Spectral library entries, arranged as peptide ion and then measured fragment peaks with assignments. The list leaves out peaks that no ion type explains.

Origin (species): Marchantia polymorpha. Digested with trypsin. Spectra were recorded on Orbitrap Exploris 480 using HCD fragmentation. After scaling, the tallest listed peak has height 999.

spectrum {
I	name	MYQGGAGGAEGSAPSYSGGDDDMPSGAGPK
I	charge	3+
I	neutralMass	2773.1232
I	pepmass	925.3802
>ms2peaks
136.0754 : 503 <Imm-Y>
157.0968 : 100 <internal PS-CO>
167.0812 : 156 <internal PS-H2O>
185.0918 : 200 <internal PS>
201.0869 : 35 <internal AE>
202.0819 : 36 <internal SGG>
223.1075 : 48 <internal SY-CO>
244.1655 : 80 <y2>
251.1021 : 44 <internal SY>
267.1158 : 152 <a2>
292.1282 : 47 <internal YQ>
295.1106 : 64 <b2>
301.1864 : 218 <y3>
330.1440 : 115 <internal PSY-H2O>
348.1542 : 62 <internal PSY>
370.1720 : 35 <internal PSGAG>
372.2233 : 71 <y4>
423.1682 : 65 <b3>
429.2439 : 100 <y5>
435.1888 : 82 <internal PSYS>
480.1908 : 46 <b4>
516.2757 : 59 <y6>
595.3195 : 35 <y7-H2O>
608.2469 : 73 <b6>
613.3291 : 999 <y7>
665.2682 : 47 <b7>
722.2892 : 50 <b8>
744.3698 : 335 <y8>
775.3240 : 49 <b9-H2O>
793.3281 : 90 <b9>
810.3354 : 61 <y17-H2O++>
819.3403 : 289 <y17++>
859.3965 : 175 <y9>
922.3661 : 59 <b10>
974.4227 : 187 <y10>
979.3899 : 50 <b11>
1048.4143 : 81 <b12-H2O>
1066.4220 : 58 <b12>
1089.4523 : 132 <y11>
1137.4601 : 110 <b13>
1146.4719 : 223 <y12>
1203.4919 : 448 <y13>
1272.5082 : 51 <y14-H2O>
1290.5234 : 452 <y14>
1303.5270 : 39 <b15-H2O>
1453.5862 : 121 <y15>
1540.6163 : 107 <y16>
1619.6631 : 42 <y17-H2O>
1637.6736 : 189 <y17>
}
Estimated confidence: 0.99

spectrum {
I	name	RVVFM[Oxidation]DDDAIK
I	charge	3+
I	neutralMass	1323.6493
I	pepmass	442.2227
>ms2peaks
120.0806 : 999 <b2-NH3++>
129.1021 : 214 <y1-H2O>
130.0861 : 266 <y1-NH3>
147.1126 : 347 <y1>
187.0711 : 17 <internal DA>
203.0657 : 18 <internal DD-CO>
228.1817 : 63 <a2>
231.0610 : 60 <internal DD>
242.1862 : 20 <y2-H2O>
256.1765 : 133 <b2>
260.1966 : 90 <y2>
263.0697 : 20 <internal M[Oxidation]D>
302.0981 : 47 <internal DDA>
327.2498 : 238 <a3>
331.2336 : 75 <y3>
346.0873 : 137 <internal DDD>
355.2446 : 603 <b3>
417.1248 : 157 <internal DDDA>
420.8899 : 70 <precursor-CH4SO+++>
446.2602 : 85 <y4>
474.3181 : 225 <a4>
502.3126 : 635 <b4>
561.2869 : 76 <y5>
585.3521 : 19 <b5-CH4SO>
676.3133 : 210 <y6>
759.3500 : 63 <y7-CH4SO>
823.3482 : 43 <y7>
930.4295 : 92 <b8-CH4SO>
994.4328 : 23 <b8>
1001.4669 : 48 <b9-CH4SO>
}
Estimated confidence: 0.99

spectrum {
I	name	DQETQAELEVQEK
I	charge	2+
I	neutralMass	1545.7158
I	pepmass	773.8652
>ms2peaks
129.1018 : 128 <y1-H2O>
130.0860 : 106 <y1-NH3>
147.1126 : 173 <y1>
201.0863 : 178 <internal AE>
216.0977 : 73 <a2>
226.0815 : 150 <b2-H2O>
227.0658 : 282 <b2-NH3>
230.1130 : 90 <internal TQ>
243.1338 : 79 <internal EL>
244.0924 : 999 <b2>
258.1075 : 93 <internal QE>
258.1447 : 134 <y2-H2O>
276.1547 : 214 <y2>
314.1700 : 113 <internal AEL>
356.1072 : 138 <b3-NH3>
357.1766 : 55 <internal EVQ>
373.1343 : 281 <b3>
386.2027 : 155 <y3-H2O>
387.1860 : 220 <y3-NH3>
404.2128 : 247 <y3>
443.2132 : 77 <internal AELE>
456.1703 : 131 <b4-H2O>
474.1832 : 86 <b4>
503.2816 : 344 <y4>
632.3240 : 323 <y5>
673.2778 : 73 <b6>
745.4076 : 310 <y6>
856.4413 : 59 <y7-H2O>
874.4507 : 350 <y7>
945.4871 : 590 <y8>
1056.5228 : 178 <y9-NH3>
1073.5459 : 206 <y9>
1174.5928 : 378 <y10>
1285.6256 : 65 <y11-H2O>
1303.6326 : 222 <y11>
}
Estimated confidence: 0.99

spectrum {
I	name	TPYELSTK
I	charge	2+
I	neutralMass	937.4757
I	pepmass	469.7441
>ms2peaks
129.1019 : 741 <y1-H2O>
130.0858 : 270 <y1-NH3>
136.0754 : 420 <Imm-Y>
147.1125 : 532 <y1>
171.1124 : 478 <a2>
181.0968 : 84 <b2-H2O>
199.1071 : 178 <b2>
248.1600 : 186 <y2>
335.1921 : 290 <y3>
362.1689 : 76 <b3>
390.1647 : 211 <internal PYE>
406.1975 : 88 <internal YEL>
410.2148 : 79 <y7-H2O++>
419.2203 : 917 <y7++>
448.2763 : 262 <y4>
503.2473 : 78 <internal PYEL>
559.3074 : 91 <y5-H2O>
577.3170 : 538 <y5>
740.3802 : 999 <y6>
837.4344 : 415 <y7>
}
Estimated confidence: 0.99

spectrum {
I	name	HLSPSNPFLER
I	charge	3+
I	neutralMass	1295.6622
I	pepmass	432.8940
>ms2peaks
120.0805 : 217 <Imm-F>
167.0815 : 69 <internal SP-H2O>
173.1281 : 55 <internal LS-CO>
175.1187 : 479 <y1>
183.1126 : 60 <internal LS-H2O>
185.0919 : 62 <internal SP>
201.1230 : 170 <internal LS>
215.1386 : 350 <internal LE-CO>
217.1331 : 260 <internal PF-CO>
223.1548 : 339 <a2>
243.1334 : 312 <internal LE>
245.1279 : 151 <internal PF>
251.1497 : 776 <b2>
252.6316 : 56 <b5-H2O++>
287.1335 : 78 <y2-NH3>
304.1611 : 219 <y2>
320.1708 : 185 <b3-H2O>
331.1864 : 507 <y5++>
338.1815 : 801 <b3>
386.1666 : 61 <internal SPSN>
417.2447 : 835 <y3>
504.2558 : 282 <b5-H2O>
522.2652 : 145 <b5>
564.3126 : 999 <y4>
618.2968 : 103 <b6-H2O>
636.3097 : 285 <b6>
661.3654 : 966 <y5>
}
Estimated confidence: 0.99

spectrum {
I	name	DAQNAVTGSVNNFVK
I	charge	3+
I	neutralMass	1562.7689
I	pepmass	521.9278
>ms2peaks
120.0806 : 187 <Imm-F>
129.1021 : 230 <y1-H2O>
130.0860 : 171 <y1-NH3>
147.1126 : 324 <y1>
158.0922 : 84 <internal NA-CO>
159.0762 : 999 <a2>
159.1126 : 206 <internal SV-CO>
169.0968 : 79 <internal SV-H2O>
186.0872 : 134 <internal NA>
187.0711 : 413 <b2>
187.1072 : 131 <internal SV>
200.1026 : 92 <internal AQ>
201.1231 : 81 <internal VT>
229.0926 : 181 <internal NN>
243.1087 : 155 <internal QN>
246.1804 : 107 <y2>
285.1553 : 79 <internal NAV>
297.1187 : 135 <b3-H2O>
314.1454 : 130 <internal AQN>
315.1296 : 127 <b3>
376.1607 : 194 <internal NNF>
393.2483 : 94 <y3>
429.1723 : 254 <b4>
475.2289 : 84 <internal VNNF>
483.1822 : 139 <b5-NH3>
500.2086 : 755 <b5>
507.2921 : 108 <y4>
604.3068 : 83 <y5-NH3>
621.3344 : 492 <y5>
720.4007 : 211 <y6>
807.4332 : 195 <y7>
864.4559 : 392 <y8>
947.4953 : 102 <y9-H2O>
965.5037 : 395 <y9>
}
Estimated confidence: 0.99